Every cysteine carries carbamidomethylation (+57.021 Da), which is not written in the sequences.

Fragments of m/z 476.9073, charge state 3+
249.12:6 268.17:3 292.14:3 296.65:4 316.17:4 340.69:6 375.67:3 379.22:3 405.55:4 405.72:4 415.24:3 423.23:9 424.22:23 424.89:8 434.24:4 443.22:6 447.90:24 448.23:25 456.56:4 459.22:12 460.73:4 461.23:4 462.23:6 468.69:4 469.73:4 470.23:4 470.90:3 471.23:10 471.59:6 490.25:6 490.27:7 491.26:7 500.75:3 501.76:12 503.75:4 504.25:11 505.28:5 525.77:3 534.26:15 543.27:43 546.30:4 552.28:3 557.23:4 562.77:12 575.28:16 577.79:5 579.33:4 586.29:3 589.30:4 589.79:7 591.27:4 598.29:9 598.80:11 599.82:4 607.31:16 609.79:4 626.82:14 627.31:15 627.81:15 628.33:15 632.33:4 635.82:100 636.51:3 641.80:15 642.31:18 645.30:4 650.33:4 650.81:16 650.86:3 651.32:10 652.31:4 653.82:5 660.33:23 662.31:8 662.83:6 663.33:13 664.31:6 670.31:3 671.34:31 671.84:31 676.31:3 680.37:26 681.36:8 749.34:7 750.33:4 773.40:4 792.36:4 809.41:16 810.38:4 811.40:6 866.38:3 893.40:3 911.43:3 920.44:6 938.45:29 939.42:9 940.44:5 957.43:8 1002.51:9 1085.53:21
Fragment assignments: 423.23: y3; 579.33: y4; 680.37: y5; 340.69: y5++; 809.41: y6; 938.45: y7; 469.73: y7++; 1085.53: y8; 543.27: y8++; 607.31: y9++; 635.82: y10++; 424.22: y10+++; 671.34: y11++; 447.90: y11+++; 491.26: b5; 749.34: b7; 503.75: b9++; 641.80: b11++; 920.44: y7-H2O; 460.73: y7-H2O++; 534.26: y8-H2O++; 598.80: y9-NH3++; 626.82: y10-H2O++; 627.31: y10-NH3++; 662.83: y11-NH3++; 470.90: prec-H2O+++; 471.23: prec-NH3+++; 462.23: int GKFE; 448.23: y11+++ isotope; 461.23: y7-H2O++ isotope; 470.23: y7++ isotope; 642.31: b11++ isotope; 671.84: y11++ isotope
Proposed peptide: SAGKFEETRFEK
Certainty: secure, 99%
Competing matches: none
PTMs: none | Molecular formula: C63H97N17O21 | Mass error: -3.1 ppm | Cleavages seen: 10 of 11 | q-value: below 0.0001 | Neutral mass: 1427.700 Da | Residues the ladder does not order: F10-E11

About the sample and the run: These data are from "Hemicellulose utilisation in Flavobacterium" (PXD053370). Biological source: Flavobacterium sp. F52. Sample conditions: strain: DSM2064 (UW101); material: whole cells; medium: minimal A medium with glucose. Cleaved with trypsin. The spectra were recorded on Orbitrap Fusion.